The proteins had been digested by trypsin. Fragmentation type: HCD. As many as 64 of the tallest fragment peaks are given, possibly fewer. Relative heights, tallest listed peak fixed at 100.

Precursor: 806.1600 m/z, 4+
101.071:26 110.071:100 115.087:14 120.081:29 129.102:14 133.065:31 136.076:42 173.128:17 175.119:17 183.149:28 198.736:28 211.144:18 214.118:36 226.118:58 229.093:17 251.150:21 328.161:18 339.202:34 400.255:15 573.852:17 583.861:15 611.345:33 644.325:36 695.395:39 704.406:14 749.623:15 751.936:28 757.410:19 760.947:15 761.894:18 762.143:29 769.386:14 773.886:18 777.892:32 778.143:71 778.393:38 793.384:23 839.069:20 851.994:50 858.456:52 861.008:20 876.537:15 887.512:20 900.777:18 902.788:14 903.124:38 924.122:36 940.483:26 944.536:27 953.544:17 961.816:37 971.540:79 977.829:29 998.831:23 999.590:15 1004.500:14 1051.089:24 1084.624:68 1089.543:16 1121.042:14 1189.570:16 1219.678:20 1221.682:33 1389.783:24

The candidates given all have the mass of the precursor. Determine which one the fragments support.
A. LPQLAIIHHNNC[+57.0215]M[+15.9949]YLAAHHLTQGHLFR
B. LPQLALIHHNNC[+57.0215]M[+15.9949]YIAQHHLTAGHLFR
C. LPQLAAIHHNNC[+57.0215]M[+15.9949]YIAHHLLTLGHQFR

Candidate C. Matches among the b and y ions: 9 for A, 6 for B and 17 for C.

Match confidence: 0.99
Fragment assignments:
m/z 101.071: imm Q
m/z 110.071: imm H
m/z 120.081: imm F
m/z 136.076: imm Y
m/z 175.119: y1
m/z 183.149: a2
m/z 211.144: b2
m/z 226.118: internal PQ
m/z 229.093: internal NN
m/z 251.150: internal IH
m/z 339.202: b3
m/z 611.345: y10++
m/z 644.325: y5
m/z 757.410: y6
m/z 777.892: y26++++
m/z 778.143: y26++++ iso1
m/z 778.393: y26++++ iso2
m/z 793.384: y19+++
m/z 839.069: y20+++
m/z 858.456: y7
m/z 924.122: y23+++
m/z 961.816: y24+++
m/z 971.540: y8
m/z 1004.500: y25+++
m/z 1084.624: y9
m/z 1121.042: y18++
m/z 1189.570: y19++
m/z 1221.682: y10